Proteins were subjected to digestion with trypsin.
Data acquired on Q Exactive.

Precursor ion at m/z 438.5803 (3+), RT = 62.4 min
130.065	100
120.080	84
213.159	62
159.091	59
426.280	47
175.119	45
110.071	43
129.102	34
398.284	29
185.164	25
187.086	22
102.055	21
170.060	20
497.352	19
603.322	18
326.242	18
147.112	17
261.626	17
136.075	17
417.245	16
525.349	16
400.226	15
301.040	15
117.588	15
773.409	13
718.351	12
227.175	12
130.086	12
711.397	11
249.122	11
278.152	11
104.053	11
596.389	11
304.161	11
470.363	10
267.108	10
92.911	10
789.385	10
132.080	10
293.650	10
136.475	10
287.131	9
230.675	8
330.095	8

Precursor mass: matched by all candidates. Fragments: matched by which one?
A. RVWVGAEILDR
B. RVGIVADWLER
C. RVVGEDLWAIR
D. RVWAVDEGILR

B

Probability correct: 99%
Peak identities: 175.119 [y1] | 304.161 [y2] | 417.245 [y3] | 603.322 [y4] | 718.351 [y5] | 789.385 [y6] | 426.280 [b4] | 525.349 [b5] | 596.389 [b6] | 287.131 [y2-NH3] | 293.650 [y4-NH3²⁺] | 120.080 [b2-NH3²⁺] | 398.284 [a4] | 497.352 [a5] | 102.055 [E immonium] | 159.091 [W immonium]